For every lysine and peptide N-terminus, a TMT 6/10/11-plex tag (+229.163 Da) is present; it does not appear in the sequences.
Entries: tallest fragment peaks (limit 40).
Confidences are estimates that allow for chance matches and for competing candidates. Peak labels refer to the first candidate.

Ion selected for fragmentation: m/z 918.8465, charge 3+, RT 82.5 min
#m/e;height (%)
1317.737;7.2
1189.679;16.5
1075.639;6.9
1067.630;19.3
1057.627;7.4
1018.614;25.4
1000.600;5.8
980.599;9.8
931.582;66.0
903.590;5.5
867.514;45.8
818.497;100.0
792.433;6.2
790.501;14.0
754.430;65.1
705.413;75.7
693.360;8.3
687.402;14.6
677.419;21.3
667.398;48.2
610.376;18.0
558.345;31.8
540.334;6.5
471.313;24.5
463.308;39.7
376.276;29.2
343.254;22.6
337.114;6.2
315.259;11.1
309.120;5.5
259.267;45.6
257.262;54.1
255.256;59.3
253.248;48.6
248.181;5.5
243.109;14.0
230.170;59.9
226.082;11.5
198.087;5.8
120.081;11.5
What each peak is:
120.081	imm. F
230.170	cleaved tag
243.109	int NQ
315.259	a1
343.254	b1
376.276	y1
463.308	y2
471.313	b2
540.334	b3-18
558.345	b3
610.376	y3
667.398	y4
677.419	a4
687.402	b4-18
705.413	b4
754.430	y5
790.501	a5
818.497	b5
867.514	y6
903.590	a6
931.582	b6
980.599	y7
1000.600	b7-18
1018.614	b7
1057.627	b8-18
1067.630	y8
1075.639	b8
1189.679	b9
1317.737	b10
Best candidate: IQSFLLSGNQNQQSILSGFSK, probability 50% / LQSFLLSGNQNQQSILSGFSK, probability 50%
These differ only by I and L, which have the same mass.
Precursor neutral mass: 2753.518 Da

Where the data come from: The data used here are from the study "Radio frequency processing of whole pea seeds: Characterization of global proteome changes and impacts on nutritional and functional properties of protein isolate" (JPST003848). Material from Lathyrus oleraceus subsp. oleraceus was analysed. Conditions of this sample: material: seed protein isolate. Proteins were cut into peptides with trypsin. Data were collected on Q Exactive.